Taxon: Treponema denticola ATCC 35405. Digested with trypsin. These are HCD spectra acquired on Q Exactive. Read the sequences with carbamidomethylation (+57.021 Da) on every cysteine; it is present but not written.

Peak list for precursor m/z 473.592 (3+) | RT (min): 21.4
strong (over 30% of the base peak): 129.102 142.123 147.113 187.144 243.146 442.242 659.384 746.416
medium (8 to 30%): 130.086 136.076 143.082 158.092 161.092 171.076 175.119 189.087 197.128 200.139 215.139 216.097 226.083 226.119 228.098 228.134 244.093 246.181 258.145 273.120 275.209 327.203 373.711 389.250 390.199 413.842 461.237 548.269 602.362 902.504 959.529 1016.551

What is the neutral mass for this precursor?
By the relation M = (m/z − 1.00728) × 3, M is 1417.754 Da.

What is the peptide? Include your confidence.
ITSTGGGVSGGGVNKK
Assignment confidence: high, 99%

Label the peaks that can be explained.
147.113  y1
275.209  y2
389.250  y3
602.362  y6
659.384  y7
746.416  y8
373.711  y8++
902.504  y10
959.529  y11
1016.551  y12
215.139  b2
129.102  y1-H2O
130.086  y1-NH3
197.128  b2-H2O
187.144  a2
216.097  int. TGG
273.120  int. TGGG

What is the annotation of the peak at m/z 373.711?
That peak, m/z 373.711, is y8++: the last 8 residues (SGGGVNKK), charge 2+.